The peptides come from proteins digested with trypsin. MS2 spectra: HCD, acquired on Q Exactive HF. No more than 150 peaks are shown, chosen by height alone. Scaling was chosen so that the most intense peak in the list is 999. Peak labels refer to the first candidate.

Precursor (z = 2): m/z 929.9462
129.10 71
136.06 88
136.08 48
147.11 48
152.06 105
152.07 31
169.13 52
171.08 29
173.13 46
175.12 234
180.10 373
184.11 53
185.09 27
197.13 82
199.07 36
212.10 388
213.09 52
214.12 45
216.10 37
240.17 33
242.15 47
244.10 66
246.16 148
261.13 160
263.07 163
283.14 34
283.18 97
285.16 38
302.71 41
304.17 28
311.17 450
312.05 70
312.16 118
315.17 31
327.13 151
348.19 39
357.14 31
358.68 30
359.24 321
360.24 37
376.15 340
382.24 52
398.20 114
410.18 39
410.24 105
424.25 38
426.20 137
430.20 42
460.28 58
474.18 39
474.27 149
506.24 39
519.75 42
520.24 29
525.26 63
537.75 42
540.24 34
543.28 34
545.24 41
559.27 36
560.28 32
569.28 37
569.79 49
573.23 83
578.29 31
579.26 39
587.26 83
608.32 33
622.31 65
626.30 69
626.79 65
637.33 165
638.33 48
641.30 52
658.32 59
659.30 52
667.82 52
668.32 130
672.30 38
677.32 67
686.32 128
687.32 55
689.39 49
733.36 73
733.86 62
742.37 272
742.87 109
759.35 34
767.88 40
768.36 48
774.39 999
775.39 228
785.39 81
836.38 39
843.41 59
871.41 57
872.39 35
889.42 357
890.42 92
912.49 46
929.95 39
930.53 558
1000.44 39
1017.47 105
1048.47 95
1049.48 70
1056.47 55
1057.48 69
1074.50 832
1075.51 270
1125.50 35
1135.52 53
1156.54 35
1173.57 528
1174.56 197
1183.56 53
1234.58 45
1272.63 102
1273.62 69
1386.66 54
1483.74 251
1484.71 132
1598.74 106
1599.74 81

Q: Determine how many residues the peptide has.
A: 16 residues long.

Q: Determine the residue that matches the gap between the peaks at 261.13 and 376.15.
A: The spacing of 115.02 matches aspartate (D), whose residue mass is 115.03.

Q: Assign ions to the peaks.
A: 774.39: y6, 1074.50: y9, 1173.57: y10, 311.17: internal-PNV, 212.10: internal-PN, 889.42: y7, 376.15: b3, 359.24: y3, 742.37: y13++, 1075.51: y9 M+1, 1483.74: y13, 175.12: y1, 775.39: y6 M+1, 637.33: y5, 263.07: internal-M(ox)D, 261.13: b2, 327.13: internal-DPN, 474.27: y4, 246.16: y2, 426.20: internal-DPNV, 668.32: b6-H2O, 686.32: b6, 742.87: y13++ M+1, 1598.74: y14, 1017.47: y8, 410.24: internal-PNVV, 1272.63: y11, 890.42: y7 M+1, 197.13: b2-CH4SO, 785.39: b7, 1599.74: y14 M+1, 733.36: y13-H2O++, 1057.48: y9-NH3, 733.86: y13-H2O++ M+1, 658.32: a6, 871.41: y7-H2O, 1056.47: y9-H2O, 687.32: b6 M+1, 1386.66: y12, 184.11: internal-PN-CO, 213.09: internal-DP, 136.08: imm Y, 638.33: y5 M+1, 768.36: b7-NH3, 214.12: internal-NV, 537.75: y9++, 1000.44: y8-NH3, 929.95: precursor++, 360.24: y3 M+1, 872.39: y7-NH3, 1156.54: y10-NH3, 578.29: y10-H2O++, 185.09: internal-DP-CO

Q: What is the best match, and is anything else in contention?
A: IM(ox)DPNVVGQN(deam)HYDIAR 99%

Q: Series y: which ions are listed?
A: y1, y2, y3, y4, y5, y6, y7, y8, y9, y10, y11, y12, y13 and y14.

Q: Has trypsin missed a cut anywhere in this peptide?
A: Count: 0.

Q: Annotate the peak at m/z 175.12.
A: m/z 175.12: y1, the last residue (R), charge 1+.

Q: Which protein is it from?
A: ATP synthase subunit beta, mitochondrial (atp-2, P46561, Caenorhabditis elegans), residues 416 to 431.